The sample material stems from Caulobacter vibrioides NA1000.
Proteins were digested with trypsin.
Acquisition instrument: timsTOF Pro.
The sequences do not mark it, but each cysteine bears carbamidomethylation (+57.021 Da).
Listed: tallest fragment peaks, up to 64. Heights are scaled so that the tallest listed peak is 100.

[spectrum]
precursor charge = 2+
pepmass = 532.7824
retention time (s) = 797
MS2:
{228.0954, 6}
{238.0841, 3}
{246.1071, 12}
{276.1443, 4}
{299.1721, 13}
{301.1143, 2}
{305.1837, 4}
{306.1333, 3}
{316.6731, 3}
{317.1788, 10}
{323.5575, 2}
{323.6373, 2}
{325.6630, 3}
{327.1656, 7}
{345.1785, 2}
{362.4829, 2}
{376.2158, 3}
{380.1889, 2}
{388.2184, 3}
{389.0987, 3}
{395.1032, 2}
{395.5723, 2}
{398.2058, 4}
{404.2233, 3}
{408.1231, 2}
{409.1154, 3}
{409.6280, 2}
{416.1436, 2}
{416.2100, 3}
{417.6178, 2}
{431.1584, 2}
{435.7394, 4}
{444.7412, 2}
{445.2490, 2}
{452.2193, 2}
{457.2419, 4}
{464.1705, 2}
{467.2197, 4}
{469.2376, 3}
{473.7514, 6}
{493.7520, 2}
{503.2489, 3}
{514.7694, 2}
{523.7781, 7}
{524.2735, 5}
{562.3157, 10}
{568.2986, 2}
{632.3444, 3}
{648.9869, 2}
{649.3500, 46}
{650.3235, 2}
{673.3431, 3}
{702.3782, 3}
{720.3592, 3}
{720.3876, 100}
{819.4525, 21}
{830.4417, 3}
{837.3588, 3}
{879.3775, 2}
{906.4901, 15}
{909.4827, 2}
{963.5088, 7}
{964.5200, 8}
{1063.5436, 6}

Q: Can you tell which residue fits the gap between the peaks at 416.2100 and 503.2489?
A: The gap amounts to 87.0389; the matching residue is serine (S) at residue mass 87.0320.

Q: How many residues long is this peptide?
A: It has 12 residues.

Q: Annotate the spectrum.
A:
305.1837 y3 +ASK
376.2158 y4 +A
562.3157 y6 +SV
649.3500 y7 +S
720.3876 y8 +A
819.4525 y9 +V
906.4901 y10 +S
963.5088 y11 +G
246.1071 b3 +TGS
345.1785 b4 +V
416.2100 b5 +A
503.2489 b6 +S
702.3782 y8-H2O
444.7412 y10-H2O²⁺
473.7514 y11-NH3²⁺
228.0954 b3-H2O
327.1656 b4-H2O
398.2058 b5-H2O
317.1788 a4
388.2184 a5
523.7781 precursor-H2O²⁺
524.2735 precursor-NH3²⁺
964.5200 y11 iso1

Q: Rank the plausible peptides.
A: TGSVASSVAASK
Probability correct: 99%
Alternative assignments: -

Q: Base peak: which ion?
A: m/z 720.3876 corresponds to y8, i.e. the last 8 residues (ASSVAASK), charge 1+.

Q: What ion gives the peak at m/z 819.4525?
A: What appears at m/z 819.4525 is y9, namely the last 9 residues (VASSVAASK), charge 1+.